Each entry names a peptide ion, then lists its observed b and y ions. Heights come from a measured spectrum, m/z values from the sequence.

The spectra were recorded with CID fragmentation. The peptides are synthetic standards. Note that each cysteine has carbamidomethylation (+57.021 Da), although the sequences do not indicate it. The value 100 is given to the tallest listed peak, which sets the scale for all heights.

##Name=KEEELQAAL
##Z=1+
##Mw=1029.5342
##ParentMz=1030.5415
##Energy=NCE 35
Peak m/z  RelativeIntensity [%]  Ion
387.187  2.0  b3
516.230  4.0  b4
629.314  14.0  b5
757.373  27.0  b6
828.410  63.0  b7
899.447  100.0  b8

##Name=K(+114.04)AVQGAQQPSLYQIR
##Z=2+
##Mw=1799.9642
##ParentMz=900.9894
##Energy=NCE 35
Peak m/z  RelativeIntensity [%]  Ion
288.203  2.0  y2
314.182  4.0  b2
399.217  1.0  b7^2+
413.251  14.0  b3
416.262  8.0  y3
541.309  7.0  b4
555.289  1.0  b10^2+
579.325  17.0  y4
598.331  3.0  b5
669.368  10.0  b6
692.409  5.0  y5
693.362  1.0  b12^2+
744.402  5.0  y13^2+
779.441  7.0  y6
779.920  7.0  y14^2+
797.426  14.0  b7
876.494  100.0  y7
925.485  38.0  b8
1004.552  26.0  y8
1022.538  2.0  b9
1109.570  2.0  b10
1132.611  21.0  y9
1203.648  8.0  y10
1222.654  10.0  b11
1260.670  34.0  y11
1385.717  7.0  b12
1388.728  22.0  y12
1487.797  11.0  y13
1513.776  3.0  b13
1558.834  1.0  y14
1626.860  6.0  b14

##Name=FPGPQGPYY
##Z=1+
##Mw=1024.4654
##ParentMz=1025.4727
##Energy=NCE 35
Peak m/z  RelativeIntensity [%]  Ion
345.145  3.0  y2
442.197  14.0  y3
499.219  20.0  y4
527.261  14.0  b5
584.283  13.0  b6
627.277  4.0  y5
681.336  2.0  b7
724.330  32.0  y6
781.352  100.0  y7
844.399  27.0  b8
878.404  39.0  y8

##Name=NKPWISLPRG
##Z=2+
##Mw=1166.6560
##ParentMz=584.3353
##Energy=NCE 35
Peak m/z  RelativeIntensity [%]  Ion
243.145  7.0  b2
329.193  3.0  y3
442.277  3.0  y4
463.266  19.0  y8^2+
526.277  2.0  b4
527.314  5.0  y9^2+
529.309  11.0  y5
546.819  1.0  b9^2+
639.361  3.0  b5
642.393  8.0  y6
726.393  1.0  b6
828.473  4.0  y7
839.477  2.0  b7
925.525  100.0  y8

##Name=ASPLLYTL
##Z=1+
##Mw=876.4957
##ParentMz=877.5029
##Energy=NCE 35
Peak m/z  RelativeIntensity [%]  Ion
369.213  3.0  b4
482.297  34.0  b5
509.297  4.0  y4
622.381  1.0  y5
645.361  100.0  b6
719.434  81.0  y6
746.408  71.0  b7

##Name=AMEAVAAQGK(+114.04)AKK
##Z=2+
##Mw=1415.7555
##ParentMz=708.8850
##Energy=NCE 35
Peak m/z  RelativeIntensity [%]  Ion
203.085  1.0  b2
275.208  3.0  y2
332.127  12.0  b3
346.245  4.0  y3
403.165  21.0  b4
422.754  1.0  y7^2+
458.272  6.0  y8^2+
502.233  11.0  b5
507.806  8.0  y9^2+
543.325  26.0  y10^2+
571.785  2.0  b11^2+
573.270  10.0  b6
588.383  5.0  y4
607.846  31.0  y11^2+
635.832  3.0  b12^2+
644.307  16.0  b7
645.404  36.0  y5
673.366  8.0  y12^2+
772.366  4.0  b8
773.463  20.0  y6
829.387  2.0  b9
844.500  46.0  y7
915.537  100.0  y8
1014.605  20.0  y9
1071.525  5.0  b10
1085.643  7.0  y10
1142.562  10.0  b11
1214.685  5.0  y11
1270.657  8.0  b12

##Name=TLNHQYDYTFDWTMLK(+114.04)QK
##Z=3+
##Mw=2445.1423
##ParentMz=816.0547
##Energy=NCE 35
Peak m/z  RelativeIntensity [%]  Ion
259.158  2.0  y3^2+
275.171  7.0  y2
315.700  1.0  y4^2+
329.182  2.0  b3
379.185  1.0  b6^2+
381.221  2.0  y5^2+
431.744  5.0  y6^2+
436.698  2.0  b7^2+
466.241  5.0  b4
517.309  63.0  y3
518.230  17.0  b8^2+
524.784  16.0  y7^2+
568.754  13.0  b9^2+
582.297  12.0  y8^2+
594.299  8.0  b5
630.393  59.0  y4
642.288  10.0  b10^2+
655.832  13.0  y9^2+
699.802  22.0  b11^2+
706.356  20.0  y10^2+
757.363  13.0  b6
761.434  100.0  y5
787.887  35.0  y11^2+
792.841  26.0  b12^2+
843.365  27.0  b13^2+
845.401  15.0  y12^2+
862.482  81.0  y6
872.390  25.0  b7
908.885  15.0  b14^2+
926.932  6.0  y13^2+
965.427  19.0  b15^2+
990.962  6.0  y14^2+
1035.453  27.0  b8
1048.561  28.0  y7
1059.491  12.0  y15^2+
1086.496  27.0  b16^2+
1116.513  12.0  y16^2+
1136.501  19.0  b9
1150.526  31.0  b17^2+
1163.588  26.0  y8
1173.055  1.0  y17^2+
1283.569  10.0  b10
1310.656  8.0  y9
1398.596  26.0  b11
1411.704  1.0  y10
1584.675  4.0  b12
1685.723  2.0  b13
1929.848  2.0  b15